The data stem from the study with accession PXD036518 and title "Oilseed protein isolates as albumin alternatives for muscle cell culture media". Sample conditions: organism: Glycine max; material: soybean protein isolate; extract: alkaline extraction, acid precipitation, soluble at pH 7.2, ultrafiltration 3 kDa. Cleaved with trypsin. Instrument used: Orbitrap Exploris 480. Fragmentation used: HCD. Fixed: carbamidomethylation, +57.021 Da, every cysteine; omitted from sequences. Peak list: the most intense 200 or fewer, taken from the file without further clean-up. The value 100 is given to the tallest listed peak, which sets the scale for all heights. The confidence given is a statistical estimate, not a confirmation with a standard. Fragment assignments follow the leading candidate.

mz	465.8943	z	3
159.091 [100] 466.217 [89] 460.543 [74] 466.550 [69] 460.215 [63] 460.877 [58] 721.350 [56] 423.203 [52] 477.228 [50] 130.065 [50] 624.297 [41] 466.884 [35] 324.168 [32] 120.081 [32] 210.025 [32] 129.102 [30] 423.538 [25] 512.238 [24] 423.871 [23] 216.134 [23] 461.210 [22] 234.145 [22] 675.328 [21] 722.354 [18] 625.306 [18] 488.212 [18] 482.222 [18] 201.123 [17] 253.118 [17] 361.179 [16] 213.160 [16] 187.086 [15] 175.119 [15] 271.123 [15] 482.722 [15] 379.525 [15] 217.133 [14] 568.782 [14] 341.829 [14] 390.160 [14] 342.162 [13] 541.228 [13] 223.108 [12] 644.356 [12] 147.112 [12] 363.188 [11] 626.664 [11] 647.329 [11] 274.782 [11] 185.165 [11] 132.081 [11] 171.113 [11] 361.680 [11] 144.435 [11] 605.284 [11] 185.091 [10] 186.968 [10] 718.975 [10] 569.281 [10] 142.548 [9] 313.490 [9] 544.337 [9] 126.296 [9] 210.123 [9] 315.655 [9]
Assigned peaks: 147.112 y1; 234.145 y2; 363.188 y3; 477.228 y5; 624.297 y6; 721.350 y7; 361.179 y7(2+); 216.134 b2; 675.328 b5; 129.102 y1-18; 647.329 a5; 460.215 p-17(3+); 488.212 int(PFGGE); 120.081 imm F; 159.091 imm W; 361.680 y7(2+) iso1; 722.354 y7 iso1
Likeliest peptide: KSSWWPFGGESK
Confidence: 0.99
Mods: none
Formula: C66H90N16O18
Error: -0.6 ppm
Share of listed intensity explained: 34%
Bonds covered: 7 of 11
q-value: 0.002
Neutral mass: 1394.661 Da
Order not fixed by the main ion series: K1-S2, S3-W5